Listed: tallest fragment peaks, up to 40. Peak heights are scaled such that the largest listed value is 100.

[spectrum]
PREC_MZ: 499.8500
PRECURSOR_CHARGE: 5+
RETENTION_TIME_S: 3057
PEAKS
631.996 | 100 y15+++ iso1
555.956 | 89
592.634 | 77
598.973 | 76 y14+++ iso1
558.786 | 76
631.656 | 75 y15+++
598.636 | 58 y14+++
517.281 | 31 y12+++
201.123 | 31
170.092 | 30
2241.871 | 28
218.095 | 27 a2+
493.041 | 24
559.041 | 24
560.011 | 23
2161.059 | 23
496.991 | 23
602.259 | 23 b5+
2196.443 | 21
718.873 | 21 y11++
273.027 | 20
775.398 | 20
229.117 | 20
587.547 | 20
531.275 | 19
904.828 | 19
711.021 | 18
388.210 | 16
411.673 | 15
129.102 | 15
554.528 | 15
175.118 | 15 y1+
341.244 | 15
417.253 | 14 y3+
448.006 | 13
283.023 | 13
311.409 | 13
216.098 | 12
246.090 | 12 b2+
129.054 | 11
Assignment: NMQDLVEDLKNKYEDEINKR selected as M+1
Confidence: 0.85
Modified residues: none; Elemental formula: C105H172N30O38S; Monoisotopic mass: 2493.2170 Da; Matched intensity: 38%; Backbone bonds with an ion: 7 of 19; Precursor neutral mass: 2494.214 Da (M+1 peak)

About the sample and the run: Source species: Homo sapiens. Enzymatic digestion was performed using trypsin. Ions fragmented via HCD.